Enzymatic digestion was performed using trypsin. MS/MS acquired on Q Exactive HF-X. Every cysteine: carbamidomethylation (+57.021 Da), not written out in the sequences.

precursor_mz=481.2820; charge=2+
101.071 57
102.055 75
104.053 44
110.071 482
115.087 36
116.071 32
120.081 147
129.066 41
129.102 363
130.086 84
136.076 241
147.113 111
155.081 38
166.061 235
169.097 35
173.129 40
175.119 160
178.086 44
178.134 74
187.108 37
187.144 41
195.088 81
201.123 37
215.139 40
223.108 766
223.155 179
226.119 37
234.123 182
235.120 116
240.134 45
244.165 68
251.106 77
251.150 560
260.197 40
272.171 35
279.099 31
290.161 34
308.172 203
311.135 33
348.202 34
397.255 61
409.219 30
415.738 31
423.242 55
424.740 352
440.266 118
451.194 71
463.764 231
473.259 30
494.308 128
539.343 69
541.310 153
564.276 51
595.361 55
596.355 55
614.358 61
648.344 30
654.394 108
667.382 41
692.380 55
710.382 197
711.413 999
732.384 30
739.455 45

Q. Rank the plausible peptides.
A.
- LHGITPARP, 0.99

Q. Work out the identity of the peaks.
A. 110.07 -> immonium H | 116.07 -> y1 | 169.10 -> internal PA | 187.14 -> internal IT-CO | 195.09 -> internal HG | 215.14 -> internal IT | 223.16 -> a2 | 251.15 -> b2 | 272.17 -> y2 | 290.16 -> b3-H2O | 308.17 -> b3 | 409.22 -> internal HGIT | 415.74 -> y8-H2O++ | 424.74 -> y8++ | 440.27 -> y4 | 541.31 -> y5 | 654.39 -> y6 | 711.41 -> y7

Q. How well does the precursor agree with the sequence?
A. Calc. m/z 481.2825, error -1.1 ppm.

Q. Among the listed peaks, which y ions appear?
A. y1, y2, y4, y5, y6, y7 and y8.

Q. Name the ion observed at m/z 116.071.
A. What appears at m/z 116.071 is y1, namely the last residue (P), charge 1+.

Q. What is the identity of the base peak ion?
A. m/z 711.413, ion y7, the last 7 residues (GITPARP), charge 1+.